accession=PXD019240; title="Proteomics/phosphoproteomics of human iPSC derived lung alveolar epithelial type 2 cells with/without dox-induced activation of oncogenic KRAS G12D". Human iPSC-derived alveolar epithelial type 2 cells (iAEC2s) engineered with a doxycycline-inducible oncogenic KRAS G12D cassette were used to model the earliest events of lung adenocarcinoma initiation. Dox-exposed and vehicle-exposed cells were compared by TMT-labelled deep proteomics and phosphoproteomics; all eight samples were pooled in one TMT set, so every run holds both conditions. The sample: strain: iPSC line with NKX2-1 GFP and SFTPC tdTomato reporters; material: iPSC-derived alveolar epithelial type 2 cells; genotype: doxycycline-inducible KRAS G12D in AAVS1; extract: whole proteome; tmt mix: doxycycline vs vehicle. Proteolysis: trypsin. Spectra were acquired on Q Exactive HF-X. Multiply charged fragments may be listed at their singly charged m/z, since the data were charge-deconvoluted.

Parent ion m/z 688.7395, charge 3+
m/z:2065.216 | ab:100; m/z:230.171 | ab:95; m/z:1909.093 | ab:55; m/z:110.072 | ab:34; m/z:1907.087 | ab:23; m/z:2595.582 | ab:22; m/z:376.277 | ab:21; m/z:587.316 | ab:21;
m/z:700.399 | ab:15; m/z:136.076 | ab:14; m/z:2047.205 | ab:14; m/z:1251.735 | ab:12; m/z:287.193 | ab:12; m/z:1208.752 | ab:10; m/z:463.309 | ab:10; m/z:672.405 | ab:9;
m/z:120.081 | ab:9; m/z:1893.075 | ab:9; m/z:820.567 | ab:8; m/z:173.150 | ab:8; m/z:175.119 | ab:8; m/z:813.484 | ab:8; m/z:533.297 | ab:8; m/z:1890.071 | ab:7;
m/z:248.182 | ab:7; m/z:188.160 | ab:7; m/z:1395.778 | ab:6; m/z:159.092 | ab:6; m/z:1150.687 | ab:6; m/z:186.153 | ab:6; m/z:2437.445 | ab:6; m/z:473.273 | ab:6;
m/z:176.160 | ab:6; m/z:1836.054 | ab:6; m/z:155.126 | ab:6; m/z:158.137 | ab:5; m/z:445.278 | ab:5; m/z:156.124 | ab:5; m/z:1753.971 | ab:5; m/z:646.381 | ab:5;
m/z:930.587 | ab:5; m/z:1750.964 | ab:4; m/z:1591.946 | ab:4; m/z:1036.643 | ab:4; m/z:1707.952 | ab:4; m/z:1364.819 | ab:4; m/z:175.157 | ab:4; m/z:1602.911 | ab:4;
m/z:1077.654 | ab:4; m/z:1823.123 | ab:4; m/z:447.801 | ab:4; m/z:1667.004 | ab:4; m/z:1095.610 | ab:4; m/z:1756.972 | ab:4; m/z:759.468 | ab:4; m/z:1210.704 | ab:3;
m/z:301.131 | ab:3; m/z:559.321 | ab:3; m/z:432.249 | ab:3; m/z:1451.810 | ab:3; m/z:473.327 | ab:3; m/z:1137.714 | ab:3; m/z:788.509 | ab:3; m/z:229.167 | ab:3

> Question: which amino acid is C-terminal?
Lysine [K].

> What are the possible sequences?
{"[TMT6plex]-GWNILTNSEK[TMT6plex]SK[TMT6plex]": 0.99}

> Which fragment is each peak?
376.28 → y1
463.31 → y2
820.57 → y3
1036.64 → y5
1150.69 → y6
1251.74 → y7
1364.82 → y8
1591.95 → y10
287.19 → b1
473.27 → b2
587.32 → b3
700.40 → b4
813.48 → b5
445.28 → a2
559.32 → a3
672.41 → a4
159.09 → immonium W
230.17 → cleaved tag

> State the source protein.
NADH-ubiquinone oxidoreductase 75 kDa subunit, mitochondrial (NDUFS1, P28331), residues 99 to 110.

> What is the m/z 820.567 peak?
m/z 820.567 corresponds to y3, i.e. the last 3 residues (KSK), charge 1+.

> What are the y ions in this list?
y1, y2, y3, y5, y6, y7, y8 and y10.

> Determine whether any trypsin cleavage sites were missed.
1: after K10.